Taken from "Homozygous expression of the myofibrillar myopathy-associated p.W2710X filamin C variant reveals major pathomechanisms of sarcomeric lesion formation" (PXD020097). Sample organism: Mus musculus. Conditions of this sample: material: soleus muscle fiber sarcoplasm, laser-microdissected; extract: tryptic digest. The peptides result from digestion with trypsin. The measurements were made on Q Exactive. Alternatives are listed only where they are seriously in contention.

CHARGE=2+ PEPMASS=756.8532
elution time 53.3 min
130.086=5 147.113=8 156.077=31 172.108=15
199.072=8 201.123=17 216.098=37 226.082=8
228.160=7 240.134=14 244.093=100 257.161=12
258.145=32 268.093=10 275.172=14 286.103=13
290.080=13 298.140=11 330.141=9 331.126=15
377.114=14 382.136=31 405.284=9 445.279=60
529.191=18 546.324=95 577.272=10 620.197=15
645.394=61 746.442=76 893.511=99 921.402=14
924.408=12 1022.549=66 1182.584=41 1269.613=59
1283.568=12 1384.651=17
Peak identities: y1-NH3 130.086; y1 147.113; int. TV 201.123; a2 216.098; b2-H2O 226.082; b2 244.093; y2-H2O 257.161; y2-NH3 258.145; y2 275.172; int. C(cam)E 290.080; b3 331.126; int. SC(cam)E 377.114; y4 445.279; y5 546.324; b5 620.197; y6 645.394; y7 746.442; y8 893.511; y9 1022.549; y10 1182.584; y11 1269.613; y12 1384.651
Match: (cam)-ADSC(cam)EFTVTGLQK
Confidence: 85%
Alternative assignments: other 15%
Molecular formula: C63H101N17O24S
Theoretical neutral mass: 1511.6926 Da
Mass error: -0.5 ppm
Bonds covered: 11 of 12
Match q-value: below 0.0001
From protein: Titin (Ttn, A2ASS6)
Position in protein: 14932-14944
Neutral mass: 1511.692 Da